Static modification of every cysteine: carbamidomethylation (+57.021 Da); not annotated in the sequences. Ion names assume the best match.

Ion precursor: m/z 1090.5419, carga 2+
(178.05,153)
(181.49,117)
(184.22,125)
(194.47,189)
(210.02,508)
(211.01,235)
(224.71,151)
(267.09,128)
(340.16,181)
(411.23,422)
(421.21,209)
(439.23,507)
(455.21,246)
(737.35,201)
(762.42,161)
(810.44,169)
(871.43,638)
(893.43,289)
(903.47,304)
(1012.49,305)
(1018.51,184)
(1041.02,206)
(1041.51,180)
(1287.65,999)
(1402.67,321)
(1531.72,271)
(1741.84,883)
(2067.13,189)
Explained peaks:
m/z 903.47: y7+
m/z 1018.51: y8+
m/z 1287.65: y11+
m/z 1402.67: y12+
m/z 1531.72: y13+
m/z 1741.84: y15+
m/z 871.43: y15++
m/z 1012.49: y19++
m/z 1041.02: y20++
m/z 439.23: b6+
m/z 893.43: b10+
m/z 421.21: b6-H2O+
m/z 411.23: a6+
m/z 455.21: int(PIED)
Rank 1: VGPGGAPIEDPTADQKTQWGR (90%)
Chemical formula: C94H146N28O32
Calculated mass: 2179.0658 Da
Error: +1.6 ppm
Bonds covered: 8 of 20
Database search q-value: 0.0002
Measured neutral mass: 2179.069 Da
Order taken from the database: P3-A6, P7-I8, P11-A13, Q15-R21

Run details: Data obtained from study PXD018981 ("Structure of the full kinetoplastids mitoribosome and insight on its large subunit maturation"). Species listed for the study: Leishmania tarentolae and Trypanosoma cruzi cruzi. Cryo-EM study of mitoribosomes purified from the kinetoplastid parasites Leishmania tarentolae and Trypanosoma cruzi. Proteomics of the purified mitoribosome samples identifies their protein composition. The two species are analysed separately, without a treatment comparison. Proteins precipitated in cold ammonium acetate/methanol, digested with trypsin, analysed by nanoLC-MS/MS on a Q Exactive Plus with EASY-nanoLC 1000, label-free. The digest was prepared with trypsin.